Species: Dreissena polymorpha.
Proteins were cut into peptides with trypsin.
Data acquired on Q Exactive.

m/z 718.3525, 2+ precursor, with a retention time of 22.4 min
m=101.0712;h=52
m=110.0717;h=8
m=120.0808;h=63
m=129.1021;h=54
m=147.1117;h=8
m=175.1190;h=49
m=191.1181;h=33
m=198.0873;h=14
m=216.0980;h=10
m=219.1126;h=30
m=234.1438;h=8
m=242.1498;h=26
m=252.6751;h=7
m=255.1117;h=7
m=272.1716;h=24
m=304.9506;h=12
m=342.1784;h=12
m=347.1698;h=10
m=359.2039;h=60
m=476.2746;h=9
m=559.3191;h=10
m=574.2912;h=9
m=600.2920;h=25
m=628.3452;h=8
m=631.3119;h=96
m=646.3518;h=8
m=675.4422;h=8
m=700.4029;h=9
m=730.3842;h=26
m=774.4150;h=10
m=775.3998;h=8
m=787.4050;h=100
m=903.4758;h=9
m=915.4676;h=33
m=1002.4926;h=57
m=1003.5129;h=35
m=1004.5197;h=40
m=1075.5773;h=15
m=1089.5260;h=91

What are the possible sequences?
FAQSSQGVGSQPSR
Certainty: very strong

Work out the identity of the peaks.
y8	787.4050
y6	631.3119
y11	1089.5260
Imm-F	120.0808
y3	359.2039
y10	1002.4926
Imm-Q	101.0712
y1	175.1190
y9	915.4676
a2	191.1181
b2	219.1126
y7	730.3842
y12-H2O^2	600.2920
internal QS-H2O	198.0873
y3-NH3	342.1784
b3	347.1698
internal QS	216.0980
y5	574.2912

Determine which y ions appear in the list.
y1, y3, y5, y6, y7, y8, y9, y10 and y11.

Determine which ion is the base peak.
m/z 787.4050 is identified as y8, representing the last 8 residues (GVGSQPSR), charge 1+.

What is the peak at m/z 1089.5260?
m/z 1089.5260, ion y11, the last 11 residues (SSQGVGSQPSR), charge 1+.

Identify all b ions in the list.
b2 and b3.